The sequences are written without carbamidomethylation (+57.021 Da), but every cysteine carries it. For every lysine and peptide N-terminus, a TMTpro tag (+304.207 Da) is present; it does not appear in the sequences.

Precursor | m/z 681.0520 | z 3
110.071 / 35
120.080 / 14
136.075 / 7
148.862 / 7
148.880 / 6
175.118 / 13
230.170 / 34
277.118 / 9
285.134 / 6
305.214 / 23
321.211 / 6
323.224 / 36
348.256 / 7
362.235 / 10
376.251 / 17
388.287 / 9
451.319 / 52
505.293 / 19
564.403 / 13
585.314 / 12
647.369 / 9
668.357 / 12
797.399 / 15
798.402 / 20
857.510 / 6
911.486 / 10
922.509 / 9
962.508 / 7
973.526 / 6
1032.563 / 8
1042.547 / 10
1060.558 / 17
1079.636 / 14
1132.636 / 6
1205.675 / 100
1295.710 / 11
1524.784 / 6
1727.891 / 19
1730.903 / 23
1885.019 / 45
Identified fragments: 305.214: intact tag | 1079.636: y6 | 175.118: y1 | 1295.710: y8 | 362.235: b1 | 647.369: b4 | 962.508: b7
Match: GPSTVTDLEETKR
Assignment confidence: very likely
Could also be: none close
Modifications: only the fixed ones; Calculated monoisotopic mass: 2040.1348 Da; Neutral mass: 2040.134 Da; Order not fixed by the main ion series: P2-T4, T6-D7, L8-K12

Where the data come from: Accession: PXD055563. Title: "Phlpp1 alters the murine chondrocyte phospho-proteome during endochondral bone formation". This sample is of Mus musculus origin. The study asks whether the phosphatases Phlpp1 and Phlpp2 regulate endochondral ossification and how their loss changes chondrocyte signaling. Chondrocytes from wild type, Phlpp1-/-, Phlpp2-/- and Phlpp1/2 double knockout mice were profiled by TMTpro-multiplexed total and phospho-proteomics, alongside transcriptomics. Conditions of this sample: material: chondrocytes; extract: total protein (unenriched); fraction: 11. Protease used: trypsin. Note that the instrument was Orbitrap Fusion Lumos.